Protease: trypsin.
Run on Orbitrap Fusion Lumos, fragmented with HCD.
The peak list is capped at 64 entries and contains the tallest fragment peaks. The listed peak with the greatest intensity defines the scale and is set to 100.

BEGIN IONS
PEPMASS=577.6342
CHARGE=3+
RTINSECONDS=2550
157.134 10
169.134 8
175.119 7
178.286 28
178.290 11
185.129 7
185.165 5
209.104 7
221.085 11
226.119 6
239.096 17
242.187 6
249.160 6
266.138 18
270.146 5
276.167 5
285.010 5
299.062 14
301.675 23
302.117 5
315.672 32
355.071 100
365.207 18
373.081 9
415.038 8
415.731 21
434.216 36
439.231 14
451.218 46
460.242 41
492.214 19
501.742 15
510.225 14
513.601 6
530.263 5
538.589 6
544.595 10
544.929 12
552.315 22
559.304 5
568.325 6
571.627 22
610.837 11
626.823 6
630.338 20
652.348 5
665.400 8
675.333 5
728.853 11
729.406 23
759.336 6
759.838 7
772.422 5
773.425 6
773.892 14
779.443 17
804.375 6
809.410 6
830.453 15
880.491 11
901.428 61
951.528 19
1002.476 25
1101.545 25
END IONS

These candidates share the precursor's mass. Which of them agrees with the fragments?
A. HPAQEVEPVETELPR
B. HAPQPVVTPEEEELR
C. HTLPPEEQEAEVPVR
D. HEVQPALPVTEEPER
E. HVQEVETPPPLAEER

Candidate B.

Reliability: very likely, 90%
Peak annotations:
175.119 y1 +R
675.333 y5
804.375 y6 +E
901.428 y7 +P
451.218 y7 2+
1002.476 y8 +T
501.742 y8 2+
1101.545 y9 +V
209.104 b2 +HA
434.216 b4 +PQ
266.138 b5 2+ +P
630.338 b6 +V
315.672 b6 2+
729.406 b7 +V
365.207 b7 2+
830.453 b8 +T
415.731 b8 2+
571.627 prec-H2O 3+
226.119 int. PQ